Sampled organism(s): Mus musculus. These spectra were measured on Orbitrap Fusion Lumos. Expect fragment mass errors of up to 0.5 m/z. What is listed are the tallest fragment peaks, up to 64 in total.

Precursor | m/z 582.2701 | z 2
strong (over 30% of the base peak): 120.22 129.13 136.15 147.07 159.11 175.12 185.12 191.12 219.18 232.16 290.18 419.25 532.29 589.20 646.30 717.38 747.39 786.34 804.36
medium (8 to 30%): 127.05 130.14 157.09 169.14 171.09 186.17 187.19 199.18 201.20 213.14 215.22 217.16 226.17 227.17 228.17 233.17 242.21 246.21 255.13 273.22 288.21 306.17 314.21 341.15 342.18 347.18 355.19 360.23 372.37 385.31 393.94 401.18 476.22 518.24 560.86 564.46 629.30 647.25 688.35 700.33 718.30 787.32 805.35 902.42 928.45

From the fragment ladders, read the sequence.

The precursor, m/z 582.2701 with charge state 2+, has neutral mass 1162.526 Da.

y-ion series, C-terminus onward, starting at 19.018 (water plus a proton):
y1 175.12: +156.10 = R
y2 290.18: +115.06 = D
y3 419.25: +129.07 = E
y4 532.29: +113.04 = L/I
y5 646.30: +114.01 = N
y6 747.39: +101.09 = T
y7 804.36: +56.97 = G
Remaining mass between the last y ion and MH+: 359.17 = an unread stretch

b ladder as read from the N-terminus, with a proton (1.007) as the base:
b2 213.14: +212.13 = a gap that may be D + P, or L/I + V (this step gives no order)
b3 360.23: +147.09 = F
b5 518.24: +158.01 = a gap that may be A + S, or G + T (this step gives no order)

Combined: {212.13}FGTNLEDR. These steps give only the mass of each gap. L is written for L/I.

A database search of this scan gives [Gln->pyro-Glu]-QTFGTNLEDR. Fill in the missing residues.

212.13: [Gln->pyro-Glu]-QT, 212.080 by calculation
Whole peptide: calculated 1162.525 Da, measured 1162.526.

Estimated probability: 0.99
Annotation: 120.22 (immonium F), 157.09 (y1-H2O), 175.12 (y1), 185.12 (a2), 213.14 (b2), 290.18 (y2), 342.18 (b3-H2O), 360.23 (b3), 401.18 (y3-H2O), 419.25 (y3), 476.22 (y8 2+), 518.24 (b5), 532.29 (y4), 629.30 (y5-NH3), 646.30 (y5), 647.25 (y5 13C), 747.39 (y6), 804.36 (y7), 805.35 (y7 13C)